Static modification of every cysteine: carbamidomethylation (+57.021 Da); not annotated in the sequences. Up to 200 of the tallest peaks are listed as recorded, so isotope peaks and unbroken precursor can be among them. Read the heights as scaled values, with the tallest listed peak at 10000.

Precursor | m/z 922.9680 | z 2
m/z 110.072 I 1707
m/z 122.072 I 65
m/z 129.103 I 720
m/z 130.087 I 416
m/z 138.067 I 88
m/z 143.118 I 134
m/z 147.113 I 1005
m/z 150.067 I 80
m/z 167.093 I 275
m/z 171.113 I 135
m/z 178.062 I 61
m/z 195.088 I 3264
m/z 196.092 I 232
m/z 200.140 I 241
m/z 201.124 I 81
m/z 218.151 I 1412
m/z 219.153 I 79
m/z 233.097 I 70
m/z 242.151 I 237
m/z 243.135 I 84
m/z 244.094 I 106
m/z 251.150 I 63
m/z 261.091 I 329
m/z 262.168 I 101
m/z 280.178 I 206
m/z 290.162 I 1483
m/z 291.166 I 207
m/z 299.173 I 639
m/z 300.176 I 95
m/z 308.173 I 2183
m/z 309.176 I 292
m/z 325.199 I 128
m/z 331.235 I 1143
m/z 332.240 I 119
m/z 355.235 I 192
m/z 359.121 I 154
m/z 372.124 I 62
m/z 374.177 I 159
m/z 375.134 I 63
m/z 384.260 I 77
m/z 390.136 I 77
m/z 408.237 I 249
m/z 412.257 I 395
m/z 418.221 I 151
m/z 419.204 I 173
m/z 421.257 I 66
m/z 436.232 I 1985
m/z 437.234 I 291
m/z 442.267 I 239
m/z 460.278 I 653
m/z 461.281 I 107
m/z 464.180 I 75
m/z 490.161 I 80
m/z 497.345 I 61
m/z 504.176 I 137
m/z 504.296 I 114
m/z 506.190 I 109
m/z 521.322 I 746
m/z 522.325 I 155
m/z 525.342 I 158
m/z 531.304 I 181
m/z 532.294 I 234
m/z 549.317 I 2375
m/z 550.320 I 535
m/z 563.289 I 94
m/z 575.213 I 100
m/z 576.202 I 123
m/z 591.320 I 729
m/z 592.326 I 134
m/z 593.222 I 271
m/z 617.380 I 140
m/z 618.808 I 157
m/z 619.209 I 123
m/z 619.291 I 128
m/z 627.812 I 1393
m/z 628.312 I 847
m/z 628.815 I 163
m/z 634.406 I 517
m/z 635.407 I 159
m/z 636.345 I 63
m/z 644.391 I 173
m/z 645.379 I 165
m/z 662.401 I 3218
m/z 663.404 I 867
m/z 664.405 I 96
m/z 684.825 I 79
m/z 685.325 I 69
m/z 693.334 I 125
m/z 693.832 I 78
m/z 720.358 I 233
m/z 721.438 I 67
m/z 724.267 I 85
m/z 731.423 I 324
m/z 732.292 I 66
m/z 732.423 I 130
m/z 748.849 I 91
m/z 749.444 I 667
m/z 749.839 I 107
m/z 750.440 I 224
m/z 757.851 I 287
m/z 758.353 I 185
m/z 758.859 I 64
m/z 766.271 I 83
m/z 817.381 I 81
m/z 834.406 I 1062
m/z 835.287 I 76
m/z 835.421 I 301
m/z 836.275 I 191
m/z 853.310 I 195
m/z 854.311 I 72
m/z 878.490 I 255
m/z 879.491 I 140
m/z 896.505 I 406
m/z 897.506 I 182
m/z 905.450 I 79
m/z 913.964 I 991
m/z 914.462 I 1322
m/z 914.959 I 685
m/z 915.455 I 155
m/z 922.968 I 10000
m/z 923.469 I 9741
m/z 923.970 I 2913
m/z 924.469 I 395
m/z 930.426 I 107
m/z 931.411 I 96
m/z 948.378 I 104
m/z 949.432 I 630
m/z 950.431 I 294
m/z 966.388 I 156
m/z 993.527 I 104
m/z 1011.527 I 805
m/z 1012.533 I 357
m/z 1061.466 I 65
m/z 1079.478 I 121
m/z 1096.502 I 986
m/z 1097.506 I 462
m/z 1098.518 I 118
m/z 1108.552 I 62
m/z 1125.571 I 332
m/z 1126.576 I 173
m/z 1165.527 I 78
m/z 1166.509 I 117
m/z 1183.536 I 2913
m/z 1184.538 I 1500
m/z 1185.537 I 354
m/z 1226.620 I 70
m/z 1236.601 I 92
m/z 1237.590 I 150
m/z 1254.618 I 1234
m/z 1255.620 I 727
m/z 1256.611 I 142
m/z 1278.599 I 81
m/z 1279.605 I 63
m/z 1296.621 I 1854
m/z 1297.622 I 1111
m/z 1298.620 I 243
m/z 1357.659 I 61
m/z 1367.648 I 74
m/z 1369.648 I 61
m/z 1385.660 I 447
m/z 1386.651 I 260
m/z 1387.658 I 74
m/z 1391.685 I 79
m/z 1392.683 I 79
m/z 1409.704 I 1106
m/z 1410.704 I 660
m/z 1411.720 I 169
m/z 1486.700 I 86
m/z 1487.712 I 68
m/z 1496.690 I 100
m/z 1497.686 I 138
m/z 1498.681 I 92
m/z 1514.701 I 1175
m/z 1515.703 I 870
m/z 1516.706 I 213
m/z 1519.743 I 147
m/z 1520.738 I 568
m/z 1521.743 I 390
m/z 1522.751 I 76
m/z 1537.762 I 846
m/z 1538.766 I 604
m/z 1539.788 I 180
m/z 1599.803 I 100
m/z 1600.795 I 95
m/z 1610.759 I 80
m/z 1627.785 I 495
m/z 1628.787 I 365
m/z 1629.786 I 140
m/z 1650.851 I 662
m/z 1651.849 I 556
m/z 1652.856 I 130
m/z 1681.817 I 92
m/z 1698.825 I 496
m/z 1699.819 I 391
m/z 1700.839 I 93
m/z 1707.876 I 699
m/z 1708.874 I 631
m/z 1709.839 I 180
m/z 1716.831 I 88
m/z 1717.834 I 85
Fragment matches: y1 at 147.113, y2 at 218.151, y3 at 331.235, y4 at 460.278, y5 at 591.320, y6 at 720.358, y7 at 834.406, y8 at 949.432, y9 at 1096.502, y10 at 1183.536, y11 at 1296.621, y12 at 1409.704, y13 at 1537.762, y14 at 1650.851, y15 at 1707.876, b2 at 195.088, b3 at 308.173, b4 at 436.232, b5 at 549.317, b6 at 662.401, b8 at 896.505, b9 at 1011.527, b10 at 1125.571, b10 2+ at 563.289, b11 at 1254.618, b11 2+ at 627.812, b12 at 1385.660, b12 2+ at 693.334, b13 at 1514.701, b13 2+ at 757.851, b14 at 1627.785, b15 at 1698.825, y1-H2O at 129.103, y1-NH3 at 130.087, y2-H2O at 200.140, y2-NH3 at 201.124, y4-H2O at 442.267, y7-NH3 at 817.381, y9-NH3 at 1079.478, y10-H2O at 1165.527, y10-NH3 at 1166.509, y11-H2O at 1278.599, y12-H2O at 1391.685, y13-H2O at 1519.743, y13-NH3 at 1520.738, b3-H2O at 290.162, b4-H2O at 418.221, b4-NH3 at 419.204, b5-H2O at 531.304, b5-NH3 at 532.294, b6-H2O at 644.391, b6-NH3 at 645.379, b7-H2O at 731.423, b8-H2O at 878.490, b9-H2O at 993.527, b10-NH3 at 1108.552, b11-H2O at 1236.601, b11-NH3 at 1237.590, b11-H2O 2+ at 618.808, b12-H2O at 1367.648, b12-NH3 2+ at 684.825, b13-H2O at 1496.690, b13-NH3 at 1497.686, b13-H2O 2+ at 748.849, b14-NH3 at 1610.759, a2 at 167.093, a3 at 280.178, a4 at 408.237, a5 at 521.322, a6 at 634.406, a11 at 1226.620, a12 at 1357.659, a13 at 1486.700, precursor-H2O 2+ at 913.964, precursor-NH3 2+ at 914.462, precursor 2+ at 922.968, internal-GI-CO at 143.118, internal-GI at 171.113, internal-EM-CO at 233.097, internal-IQ at 242.151, internal-EL at 243.135, internal-NE at 244.094, internal-EM at 261.091, internal-GIQ at 299.173, internal-IQL at 355.235, internal-DNE at 359.121, internal-EME-H2O at 372.124, internal-MEL at 374.177, internal-NEM at 375.134, internal-EME at 390.136, internal-GIQL at 412.257, internal-LLSF at 461.281, internal-SFDN at 464.180, internal-DNEM at 490.161, internal-NEME at 504.176, internal-FDNE at 506.190, immonium H at 110.072, b2 iso1 at 196.092, y2 iso1 at 219.153, b3-H2O iso1 at 291.166, internal-GIQ iso1 at 300.176, b3 iso1 at 309.176, y3 iso1 at 332.240, b4 iso1 at 437.234, a5 iso1 at 522.325, b5 iso1 at 550.320, y5 iso1 at 592.326, b11 2+ iso1 at 628.312, b11 2+ iso2 at 628.815, a6 iso1 at 635.407, b6 iso1 at 663.404, b6 iso2 at 664.405, b12-NH3 2+ iso1 at 685.325, b12 2+ iso1 at 693.832, b7-H2O iso1 at 732.423, b13 2+ iso1 at 758.353, b13 2+ iso2 at 758.859, b8-H2O iso1 at 879.491, b8 iso1 at 897.506, precursor-NH3 2+ iso1 at 914.959, precursor-NH3 2+ iso2 at 915.455, precursor 2+ iso1 at 923.469, precursor 2+ iso2 at 923.970, precursor 2+ iso3 at 924.469, y8 iso1 at 950.431, b9 iso1 at 1012.533, y9 iso1 at 1097.506, y9 iso2 at 1098.518, b10 iso1 at 1126.576, y10 iso1 at 1184.538, y10 iso2 at 1185.537, b11 iso1 at 1255.620, y11-H2O iso1 at 1279.605, y11 iso1 at 1297.622, y11 iso2 at 1298.620, y12-H2O iso1 at 1392.683, y12 iso1 at 1410.704, a13 iso1 at 1487.712, b13-NH3 iso1 at 1498.681, b13 iso1 at 1515.703, b13 iso2 at 1516.706, y13-NH3 iso1 at 1521.743, y13-NH3 iso2 at 1522.751, y13 iso1 at 1538.766, b14 iso1 at 1628.787, b14 iso2 at 1629.786, y14 iso1 at 1651.849, y14 iso2 at 1652.856, b15 iso1 at 1699.819, y15 iso1 at 1708.874
Candidates, best first:
#1 HGIQLLSFDNEMELAK, 99%
Mods: none
Formula: C81H129N21O26S
Error: +4.1 ppm
Explained intensity: 94%
Cleavages seen: 15 of 15
From protein: Antizyme inhibitor 2 (AZIN2, Q96A70)
Position in protein: 127-142
Precursor neutral mass: 1843.921 Da

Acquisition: The sample originates from Homo sapiens. Proteolysis: trypsin. The peptide ions were fragmented by HCD.